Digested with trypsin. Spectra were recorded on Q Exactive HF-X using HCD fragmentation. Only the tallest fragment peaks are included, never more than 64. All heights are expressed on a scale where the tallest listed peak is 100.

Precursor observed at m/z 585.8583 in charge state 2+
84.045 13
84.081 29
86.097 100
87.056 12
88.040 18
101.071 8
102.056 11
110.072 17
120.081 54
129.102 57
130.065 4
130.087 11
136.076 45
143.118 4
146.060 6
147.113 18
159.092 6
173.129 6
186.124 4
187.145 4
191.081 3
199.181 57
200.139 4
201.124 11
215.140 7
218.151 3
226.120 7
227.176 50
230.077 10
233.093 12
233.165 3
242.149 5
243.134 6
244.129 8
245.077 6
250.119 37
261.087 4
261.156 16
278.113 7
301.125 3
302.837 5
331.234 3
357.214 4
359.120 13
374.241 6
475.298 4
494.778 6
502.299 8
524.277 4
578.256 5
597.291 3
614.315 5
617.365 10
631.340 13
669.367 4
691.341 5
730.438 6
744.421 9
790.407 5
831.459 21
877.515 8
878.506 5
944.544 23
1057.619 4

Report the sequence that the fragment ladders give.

Precursor m/z 585.8583 at 2+ works out to 1169.702 Da neutral mass.

y series | from C-terminus | start H2O + H+ (19.018):
y1 147.113: +128.095 = K
y2 218.151: +71.038 = A
y3 331.234: +113.083 = L/I
y5 502.299: +171.065 = possibly G + N (order not shown)
y6 631.340: +129.041 = E
y7 744.421: +113.081 = L/I
y8 831.459: +87.038 = S
y9 944.544: +113.085 = L/I
y10 1057.619: +113.075 = L/I
The whole peptide (MH+) lies 113.09 above the last y ion, matching L/I

Result: LLLSLE[171.065 Da]LAK, incomplete where a mass is shown. L = Leu or Ile.

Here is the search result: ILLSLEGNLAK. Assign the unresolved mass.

171.065: GN, 171.064 by calculation
The whole peptide comes to 1169.702 Da, against 1169.702 measured.

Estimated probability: 99%
Ions assigned:
- 84.045: imm. E-H2O
- 84.081: imm. K-NH3
- 86.097: imm. L/I
- 87.056: imm. N
- 102.056: imm. E
- 129.102: y(1)-H2O
- 130.087: y(1)-NH3
- 147.113: y(1)
- 199.181: a(2)
- 200.139: y(2)-H2O
- 201.124: y(2)-NH3
- 218.151: y(2)
- 227.176: b(2)
- 331.234: y(3)
- 502.299: y(5)
- 614.315: y(6)-NH3
- 631.340: y(6)
- 744.421: y(7)
- 831.459: y(8)
- 944.544: y(9)
- 1057.619: y(10)